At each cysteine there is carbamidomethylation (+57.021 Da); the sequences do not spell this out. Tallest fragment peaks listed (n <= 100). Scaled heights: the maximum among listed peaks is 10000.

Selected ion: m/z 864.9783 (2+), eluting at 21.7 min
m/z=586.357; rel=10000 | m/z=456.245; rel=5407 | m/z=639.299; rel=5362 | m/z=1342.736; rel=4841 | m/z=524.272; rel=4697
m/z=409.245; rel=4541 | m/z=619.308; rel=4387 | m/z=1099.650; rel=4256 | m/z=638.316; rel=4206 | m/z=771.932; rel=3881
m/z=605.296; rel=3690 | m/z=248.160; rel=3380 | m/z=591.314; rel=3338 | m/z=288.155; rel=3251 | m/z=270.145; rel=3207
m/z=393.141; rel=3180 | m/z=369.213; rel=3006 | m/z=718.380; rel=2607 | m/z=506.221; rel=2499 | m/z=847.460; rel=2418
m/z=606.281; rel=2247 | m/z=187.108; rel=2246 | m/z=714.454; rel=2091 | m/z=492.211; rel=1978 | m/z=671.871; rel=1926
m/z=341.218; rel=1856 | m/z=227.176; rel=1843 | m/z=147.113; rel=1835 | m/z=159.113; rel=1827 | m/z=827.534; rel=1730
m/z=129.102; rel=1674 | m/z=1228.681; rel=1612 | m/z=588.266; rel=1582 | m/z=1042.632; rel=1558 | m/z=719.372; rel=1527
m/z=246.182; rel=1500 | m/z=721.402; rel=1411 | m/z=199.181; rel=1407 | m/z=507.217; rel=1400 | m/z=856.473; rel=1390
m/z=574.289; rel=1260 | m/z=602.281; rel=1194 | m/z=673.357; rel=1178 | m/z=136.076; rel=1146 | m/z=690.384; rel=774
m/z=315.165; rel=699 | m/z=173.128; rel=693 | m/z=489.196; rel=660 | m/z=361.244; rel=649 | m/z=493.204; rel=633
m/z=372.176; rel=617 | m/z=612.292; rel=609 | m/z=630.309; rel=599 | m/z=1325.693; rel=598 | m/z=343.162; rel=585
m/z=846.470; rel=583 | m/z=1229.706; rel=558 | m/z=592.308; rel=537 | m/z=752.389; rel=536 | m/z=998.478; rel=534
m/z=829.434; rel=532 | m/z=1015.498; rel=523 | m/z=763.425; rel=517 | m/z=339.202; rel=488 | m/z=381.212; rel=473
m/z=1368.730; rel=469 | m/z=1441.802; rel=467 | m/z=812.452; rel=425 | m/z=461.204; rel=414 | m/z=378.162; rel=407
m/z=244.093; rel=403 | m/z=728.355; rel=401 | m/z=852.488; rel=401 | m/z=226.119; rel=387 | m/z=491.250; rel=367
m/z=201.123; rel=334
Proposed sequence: SVTVNEGSQLKPQITK
Estimated confidence: 99%
PTMs: none
Molecular formula: C74H129N21O26
Share of listed intensity explained: 46%
Cleavages seen: 12 of 15
Species: Nezara viridula
Neutral mass: 1727.942 Da
Cleavage: one end was not made by the enzyme
Annotated peaks: 586.357 y5, 1342.736 y12, 1099.650 y10, 771.932 y14++, 248.160 y2, 288.155 b3, 270.145 b3-H2O, 369.213 b4-H2O, 187.108 b2, 714.454 y6, 671.871 y12++, 147.113 y1, 159.113 a2, 827.534 y7, 129.102 y1-H2O, 1228.681 y11, 1042.632 y9, 721.402 y13++, 856.473 precursor-NH3++, 315.165 int TVN, 173.128 int VT-CO, 361.244 y3, 612.292 b6-H2O, 630.309 b6, 1325.693 y12-NH3, 343.162 int VNE, 998.478 b10-NH3, 1015.498 b10, 763.425 y14-NH3++, 339.202 int PQI, 1368.730 b13, 1441.802 y13, 812.452 y15-H2O++, 244.093 int NE, 226.119 int PQ, 201.123 int VT

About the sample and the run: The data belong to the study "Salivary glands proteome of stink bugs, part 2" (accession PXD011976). Biological source: Nezara viridula. The proteins were cleaved with trypsin. Analysis was carried out on Q Exactive Plus.